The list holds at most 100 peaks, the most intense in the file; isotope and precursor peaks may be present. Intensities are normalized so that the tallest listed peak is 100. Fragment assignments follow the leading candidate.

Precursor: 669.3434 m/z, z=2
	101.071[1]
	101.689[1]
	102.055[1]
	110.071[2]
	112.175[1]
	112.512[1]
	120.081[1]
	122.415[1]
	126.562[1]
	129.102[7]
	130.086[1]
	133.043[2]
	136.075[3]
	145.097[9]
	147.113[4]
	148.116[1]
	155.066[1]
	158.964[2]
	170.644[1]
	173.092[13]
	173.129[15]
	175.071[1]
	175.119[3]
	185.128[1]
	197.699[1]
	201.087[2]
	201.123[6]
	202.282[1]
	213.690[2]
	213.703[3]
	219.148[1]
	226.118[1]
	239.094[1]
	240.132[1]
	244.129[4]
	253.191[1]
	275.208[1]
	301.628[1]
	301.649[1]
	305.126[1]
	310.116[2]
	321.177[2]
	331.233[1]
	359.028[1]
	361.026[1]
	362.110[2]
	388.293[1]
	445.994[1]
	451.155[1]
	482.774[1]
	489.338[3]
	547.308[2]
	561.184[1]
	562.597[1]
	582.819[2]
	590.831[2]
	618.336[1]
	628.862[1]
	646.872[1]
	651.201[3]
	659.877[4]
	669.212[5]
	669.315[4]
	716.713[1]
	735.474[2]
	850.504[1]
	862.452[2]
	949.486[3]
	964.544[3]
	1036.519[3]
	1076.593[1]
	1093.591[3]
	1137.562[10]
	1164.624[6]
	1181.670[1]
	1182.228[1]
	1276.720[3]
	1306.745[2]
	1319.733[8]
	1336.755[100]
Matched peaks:
- imm. E, 102.055
- y1-H2O, 129.102
- y1-NH3, 130.086
- y1, 147.113
- y1 isotope, 148.116
- a2, 173.129
- b2, 201.123
- y3, 331.233
- y5, 547.308
- y8, 862.452
- y9, 949.486
- y10, 1036.519
- y11, 1137.562
Suggested sequence: TVTSSSEVSEAIK
Confidence in the match: confident, 99%
Formula: C55H96N14O24
Calculated monoisotopic mass: 1336.6722 Da
Share of listed intensity explained: 20%
Backbone bonds with an ion: 7 of 12
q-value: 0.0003
Neutral mass: 1336.672 Da
Order taken from the database: T1-V2, S6-V8, S9-E10, A11-I12

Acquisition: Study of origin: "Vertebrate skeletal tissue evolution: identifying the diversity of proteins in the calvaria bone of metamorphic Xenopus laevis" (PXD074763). Biological source: Xenopus laevis. The study characterises the protein composition of calvaria (frontoparietal) bone from metamorphic Xenopus laevis tadpoles, to compare variation between sister proteins produced by gene duplication. Bone matrix proteins were extracted sequentially with guanidine (E1) and then EDTA (E2) and analysed by shotgun proteomics. The sample: material: calvaria bone (frontoparietal); time: stage NF60 (metamorphic tadpole). The peptides come from proteins digested with trypsin. Instrument = Q Exactive HF-X. Note that fragments of known charge are reported as if singly charged.